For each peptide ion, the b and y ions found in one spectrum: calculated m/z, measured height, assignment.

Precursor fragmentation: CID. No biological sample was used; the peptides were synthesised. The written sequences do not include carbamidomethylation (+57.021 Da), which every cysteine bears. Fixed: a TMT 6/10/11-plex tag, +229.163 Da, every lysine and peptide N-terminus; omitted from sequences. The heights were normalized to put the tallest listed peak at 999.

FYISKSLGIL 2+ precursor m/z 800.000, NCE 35
377.239   80 b1; 540.302   130 b2;
549.342   150 b5²⁺; 592.858   240 b6²⁺;
611.884   40 y9²⁺; 649.400   350 b7²⁺;
653.386   110 b3; 677.910   999 b8²⁺;
734.452   889 b9²⁺; 740.418   70 b4;
859.581   40 y6; 946.613   140 y7;
1059.698   70 y8; 1097.676   10 b5;
1222.761   90 y9

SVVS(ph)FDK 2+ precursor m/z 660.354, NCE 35
317.202   100 b1; 376.276   919 y1;
403.188   20 y4²⁺; 416.271   100 b2;
452.723   30 y5²⁺; 491.303   180 y2;
502.257   140 y6²⁺; 515.339   170 b3;
638.371   999 y3; 682.337   30 b4;
805.369   90 y4; 829.406   110 b5;
904.438   70 y5; 944.433   300 b6;
1003.506   20 y6

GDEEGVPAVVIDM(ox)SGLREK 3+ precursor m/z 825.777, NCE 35
402.219   333 b2; 533.300   999 y7²⁺;
717.325   333 b5; 816.394   666 b6;
1037.556   333 y17²⁺; 1410.731   666 b12

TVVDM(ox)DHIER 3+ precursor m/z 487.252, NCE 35
175.119   60 y1; 277.656   50 y4²⁺;
304.162   30 y2; 331.218   10 b1;
335.169   20 y5²⁺; 408.687   90 y6²⁺;
417.246   60 y3; 430.286   40 b2;
466.201   999 y7²⁺; 515.735   10 y8²⁺;
522.255   40 b7²⁺; 529.355   50 b3;
554.305   30 y4; 565.269   10 y9²⁺;
578.797   10 b8²⁺; 643.318   70 b9²⁺;
644.382   130 b4; 669.331   30 y5;
816.367   10 y6; 906.444   20 b6

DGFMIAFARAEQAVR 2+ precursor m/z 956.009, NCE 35
345.197   20 b1; 473.283   40 y4;
549.287   20 b3; 673.363   30 y6;
680.328   30 b4; 681.869   10 y12²⁺;
719.871   10 b11²⁺; 783.900   999 b12²⁺;
793.412   30 b5; 819.419   40 b13²⁺;
829.464   10 y7; 864.449   20 b6;
868.953   90 b14²⁺; 900.501   40 y8;
1011.517   10 b7; 1082.554   10 b8;
1438.735   30 b11; 1736.899   20 b14

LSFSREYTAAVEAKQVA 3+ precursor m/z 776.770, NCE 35
343.254   115 b1; 410.748   77 b5²⁺;
430.286   38 b2; 475.269   115 b6²⁺;
558.335   77 y9²⁺; 577.355   115 b3;
607.324   154 b8²⁺; 642.843   461 b9²⁺;
664.387   192 b4; 674.440   307 y4;
678.361   999 b10²⁺; 727.896   768 b11²⁺;
745.477   576 y5; 754.912   77 y12²⁺;
792.417   807 b12²⁺; 827.936   346 b13²⁺;
874.520   500 y6; 876.478   115 y14²⁺;
949.530   154 b6; 973.588   269 y7;
993.528   768 y16²⁺; 1006.565   307 b14²⁺;
1044.625   154 y8; 1070.594   154 b15²⁺;
1115.662   77 y9; 1355.716   154 b10;
1379.773   77 y11; 1454.784   77 b11;
1583.827   38 b12